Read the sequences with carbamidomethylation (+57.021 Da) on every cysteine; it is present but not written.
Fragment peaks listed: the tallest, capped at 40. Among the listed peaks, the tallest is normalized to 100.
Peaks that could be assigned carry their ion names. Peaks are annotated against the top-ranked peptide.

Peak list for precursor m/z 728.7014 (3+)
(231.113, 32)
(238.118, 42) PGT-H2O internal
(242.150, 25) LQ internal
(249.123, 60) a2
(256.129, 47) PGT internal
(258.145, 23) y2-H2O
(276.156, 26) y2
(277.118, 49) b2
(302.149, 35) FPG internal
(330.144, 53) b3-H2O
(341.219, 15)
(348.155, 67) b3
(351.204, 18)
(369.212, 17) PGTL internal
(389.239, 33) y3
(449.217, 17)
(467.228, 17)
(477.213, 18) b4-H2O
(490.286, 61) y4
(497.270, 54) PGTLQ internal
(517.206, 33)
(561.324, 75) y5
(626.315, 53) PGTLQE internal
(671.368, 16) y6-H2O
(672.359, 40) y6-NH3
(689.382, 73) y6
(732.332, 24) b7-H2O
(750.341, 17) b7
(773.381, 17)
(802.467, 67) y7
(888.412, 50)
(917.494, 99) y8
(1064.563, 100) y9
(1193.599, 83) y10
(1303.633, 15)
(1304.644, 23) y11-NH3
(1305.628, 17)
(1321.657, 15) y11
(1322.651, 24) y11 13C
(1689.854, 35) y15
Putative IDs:
1. EFAFPGTLQEFDIQATLEK [0.99]
Modified residues: none | Mass error: +1.7 ppm | Explained intensity: 85% | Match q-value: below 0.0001 | Protein: SHSP domain-containing protein (SMACR_05679, A0A8S8ZEY1) | Species: Sordaria macrospora | Order not fixed by the main ion series: E1-F2, P5-T7, E18-K19

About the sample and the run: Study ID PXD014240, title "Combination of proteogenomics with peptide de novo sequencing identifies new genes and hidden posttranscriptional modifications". Source organism: Sordaria macrospora. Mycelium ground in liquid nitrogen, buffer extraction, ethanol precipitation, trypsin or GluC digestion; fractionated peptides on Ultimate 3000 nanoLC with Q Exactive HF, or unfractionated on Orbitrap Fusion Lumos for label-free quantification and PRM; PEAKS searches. The sample: strain: R19027 (wild type); genotype: wild type; genome: PRJNA391581; material: mycelium; time: 7 days; medium: BMM liquid medium; method: trypsin digestion, pH 8. Peptides were generated by digestion with trypsin.